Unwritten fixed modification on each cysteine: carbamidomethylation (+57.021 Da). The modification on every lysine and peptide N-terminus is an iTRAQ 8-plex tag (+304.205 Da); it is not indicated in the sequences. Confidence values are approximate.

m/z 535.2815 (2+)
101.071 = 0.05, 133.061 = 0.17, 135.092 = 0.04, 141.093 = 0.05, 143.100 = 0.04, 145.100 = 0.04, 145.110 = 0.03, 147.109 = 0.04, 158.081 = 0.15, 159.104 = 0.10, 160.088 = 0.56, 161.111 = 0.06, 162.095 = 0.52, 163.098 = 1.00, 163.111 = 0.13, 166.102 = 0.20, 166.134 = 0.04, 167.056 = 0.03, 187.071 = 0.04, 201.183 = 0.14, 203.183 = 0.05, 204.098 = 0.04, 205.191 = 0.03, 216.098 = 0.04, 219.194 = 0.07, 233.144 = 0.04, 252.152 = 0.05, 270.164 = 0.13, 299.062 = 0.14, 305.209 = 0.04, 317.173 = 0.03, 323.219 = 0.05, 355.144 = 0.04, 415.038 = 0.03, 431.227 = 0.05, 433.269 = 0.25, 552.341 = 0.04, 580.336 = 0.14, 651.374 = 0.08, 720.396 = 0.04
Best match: QFASQAN
ID confidence: 95%
Molecular formula: C39[13C]7H72N13[15N]O15
Precursor error: -2.1 ppm
Share of listed intensity explained: 18%
Backbone bonds with an ion: 5 of 6
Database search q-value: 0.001
Protein match: Alpha-actinin-4 (ACTN4, O43707)
Residues: 653-659
Interpreted peaks:
- 133.061: y1
- 204.098: y2
- 433.269: b1
- 580.336: b2
- 651.374: b3
- 187.071: y2-NH3
- 720.396: b4-H2O
- 552.341: a2
- 101.071: imm. Q
- 305.209: cleaved tag

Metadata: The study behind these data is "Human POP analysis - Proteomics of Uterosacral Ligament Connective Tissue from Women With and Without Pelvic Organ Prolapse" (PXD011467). The sample derives from Homo sapiens. Tissue ground in liquid nitrogen, extracted in SDS/DTT/Tris buffer at 95 °C with sonication, tryptic digestion, iTRAQ labelling, LC-MS/MS on a Q Exactive. Sample details: material: uterosacral ligament connective tissue. The peptides result from digestion with trypsin. Instrument | Q Exactive.